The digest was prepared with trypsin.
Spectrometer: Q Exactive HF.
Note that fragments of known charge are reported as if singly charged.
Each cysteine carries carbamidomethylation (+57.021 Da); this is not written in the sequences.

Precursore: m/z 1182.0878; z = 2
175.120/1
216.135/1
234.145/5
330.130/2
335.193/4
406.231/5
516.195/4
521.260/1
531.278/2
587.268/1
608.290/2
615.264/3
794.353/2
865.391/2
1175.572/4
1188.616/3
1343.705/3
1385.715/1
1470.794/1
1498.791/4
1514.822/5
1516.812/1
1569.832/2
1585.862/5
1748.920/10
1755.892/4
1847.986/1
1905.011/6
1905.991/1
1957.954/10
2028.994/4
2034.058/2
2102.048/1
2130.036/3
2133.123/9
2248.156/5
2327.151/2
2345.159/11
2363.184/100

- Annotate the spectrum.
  {"216.135": "y2-H2O", "234.145": "y2", "330.130": "b3", "335.193": "y3", "406.231": "y4", "516.195": "b5", "521.260": "y5", "587.268": "a6", "608.290": "y6", "615.264": "b6", "794.353": "y8", "865.391": "y9", "1175.572": "b11", "1188.616": "y12", "1385.715": "b13", "1470.794": "a14", "1498.791": "b14", "1514.822": "y15", "1569.832": "b15", "1585.862": "y16", "1748.920": "y17", "1755.892": "b17", "1847.986": "y18", "1905.011": "y19", "1957.954": "b19", "2028.994": "b20", "2034.058": "y20", "2102.048": "a21", "2130.036": "b21", "2133.123": "y21", "2248.156": "y22", "2363.184": "precursor"}

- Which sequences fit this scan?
  DDVEGVYAGLRPLLAGESDATSK
Probability correct: 99%
Also possible: none

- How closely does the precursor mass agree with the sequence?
  The calculated m/z equals 1182.0899; accordingly, the error equals -1.8 ppm.